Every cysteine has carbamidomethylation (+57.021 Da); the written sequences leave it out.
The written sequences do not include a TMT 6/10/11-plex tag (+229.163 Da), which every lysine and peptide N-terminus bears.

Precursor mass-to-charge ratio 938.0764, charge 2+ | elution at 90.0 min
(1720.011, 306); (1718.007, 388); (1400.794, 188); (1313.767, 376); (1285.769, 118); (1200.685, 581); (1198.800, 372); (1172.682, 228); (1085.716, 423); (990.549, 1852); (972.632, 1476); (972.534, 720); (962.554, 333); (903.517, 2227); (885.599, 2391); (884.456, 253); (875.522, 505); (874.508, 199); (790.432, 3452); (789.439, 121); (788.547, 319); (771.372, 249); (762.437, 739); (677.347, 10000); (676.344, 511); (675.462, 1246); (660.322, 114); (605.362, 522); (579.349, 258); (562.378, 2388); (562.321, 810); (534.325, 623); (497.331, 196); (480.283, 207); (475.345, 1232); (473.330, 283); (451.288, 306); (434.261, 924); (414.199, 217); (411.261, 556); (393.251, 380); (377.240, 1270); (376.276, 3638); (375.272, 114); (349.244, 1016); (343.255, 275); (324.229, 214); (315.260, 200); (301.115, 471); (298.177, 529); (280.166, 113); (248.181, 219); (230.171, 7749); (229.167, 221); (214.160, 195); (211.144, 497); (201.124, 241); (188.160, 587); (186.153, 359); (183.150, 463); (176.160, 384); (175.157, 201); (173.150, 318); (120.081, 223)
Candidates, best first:
  FGQDIISPLLSVK [firm, 99%]
Modified residues: only the fixed ones
Molecular formula: C82[13C]8H149N17[15N]2O23
Calculated mass: 1874.1283 Da
Source protein: Sec1 family domain-containing protein 1 (Scfd1, Q8BRF7)
Residues: 48-60
Taxon: Mus musculus
Measured neutral mass: 1874.138 Da
Residues the ladder does not order: none
Peak annotations: {"120.081": "imm(F)", "183.150": "PL-CO internal", "201.124": "IS internal", "211.144": "PL internal", "230.171": "cleaved tag", "280.166": "ISP-H2O internal", "298.177": "ISP internal", "301.115": "GQD internal", "324.229": "PLL internal", "349.244": "a1", "376.276": "y1", "377.240": "b1", "411.261": "IISP internal", "414.199": "GQDI internal", "434.261": "b2", "475.345": "y2", "534.325": "a3", "562.321": "b3", "562.378": "y3", "660.322": "b4-NH3", "675.462": "y4", "677.347": "b4", "762.437": "a5", "788.547": "y5", "790.432": "b5", "875.522": "a6", "885.599": "y6", "903.517": "b6", "962.554": "a7", "972.534": "b7-H2O", "972.632": "y7", "990.549": "b7", "1085.716": "y8", "1198.800": "y9", "1200.685": "b9", "1285.769": "a10", "1313.767": "b10", "1400.794": "b11"}

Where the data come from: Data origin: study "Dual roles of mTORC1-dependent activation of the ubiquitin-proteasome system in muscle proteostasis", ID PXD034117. The analysed material came from Mus musculus. Sample conditions: material: skeletal muscle. Proteolytic enzyme: trypsin. Recorded on Q Exactive HF.